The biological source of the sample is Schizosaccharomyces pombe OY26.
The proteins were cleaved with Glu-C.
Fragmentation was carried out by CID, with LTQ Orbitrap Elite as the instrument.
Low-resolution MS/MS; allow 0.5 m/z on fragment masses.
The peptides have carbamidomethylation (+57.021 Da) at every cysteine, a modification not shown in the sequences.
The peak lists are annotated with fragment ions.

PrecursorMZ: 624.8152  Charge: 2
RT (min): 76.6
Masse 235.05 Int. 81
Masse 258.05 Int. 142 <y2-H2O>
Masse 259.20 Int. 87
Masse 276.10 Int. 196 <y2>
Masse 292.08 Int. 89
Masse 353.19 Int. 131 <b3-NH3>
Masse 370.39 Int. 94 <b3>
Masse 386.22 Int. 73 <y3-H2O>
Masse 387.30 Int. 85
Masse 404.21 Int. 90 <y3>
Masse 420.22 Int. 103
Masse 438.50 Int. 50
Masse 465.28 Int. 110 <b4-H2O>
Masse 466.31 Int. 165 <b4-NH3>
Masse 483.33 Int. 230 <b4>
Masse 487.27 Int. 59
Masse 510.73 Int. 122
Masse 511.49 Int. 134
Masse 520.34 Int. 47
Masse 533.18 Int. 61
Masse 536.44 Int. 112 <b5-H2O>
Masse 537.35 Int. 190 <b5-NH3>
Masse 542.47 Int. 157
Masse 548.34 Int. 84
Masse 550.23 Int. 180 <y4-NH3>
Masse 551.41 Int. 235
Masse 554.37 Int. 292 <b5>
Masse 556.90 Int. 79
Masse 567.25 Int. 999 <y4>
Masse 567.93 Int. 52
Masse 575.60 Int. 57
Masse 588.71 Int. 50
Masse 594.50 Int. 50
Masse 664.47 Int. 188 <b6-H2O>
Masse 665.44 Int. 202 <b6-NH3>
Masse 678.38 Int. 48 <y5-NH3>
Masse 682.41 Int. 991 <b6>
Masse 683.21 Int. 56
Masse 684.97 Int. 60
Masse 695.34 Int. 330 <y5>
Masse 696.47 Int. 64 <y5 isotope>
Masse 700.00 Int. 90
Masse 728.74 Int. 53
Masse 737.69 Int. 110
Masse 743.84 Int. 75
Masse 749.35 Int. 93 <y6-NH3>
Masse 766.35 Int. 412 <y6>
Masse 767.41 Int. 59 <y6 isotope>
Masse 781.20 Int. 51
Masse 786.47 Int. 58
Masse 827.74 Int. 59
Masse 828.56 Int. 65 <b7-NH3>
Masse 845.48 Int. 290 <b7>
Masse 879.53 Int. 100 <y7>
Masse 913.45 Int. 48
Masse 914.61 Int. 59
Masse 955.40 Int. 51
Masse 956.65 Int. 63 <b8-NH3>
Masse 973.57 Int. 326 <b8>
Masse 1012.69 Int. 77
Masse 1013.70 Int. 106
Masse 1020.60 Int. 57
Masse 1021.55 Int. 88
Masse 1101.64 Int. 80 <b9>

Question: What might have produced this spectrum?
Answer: QQLLAQYQQE (confidence 99%)

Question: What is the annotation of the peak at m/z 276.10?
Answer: For m/z 276.10, the assignment is y2: the last 2 residues (QE), charge 1+.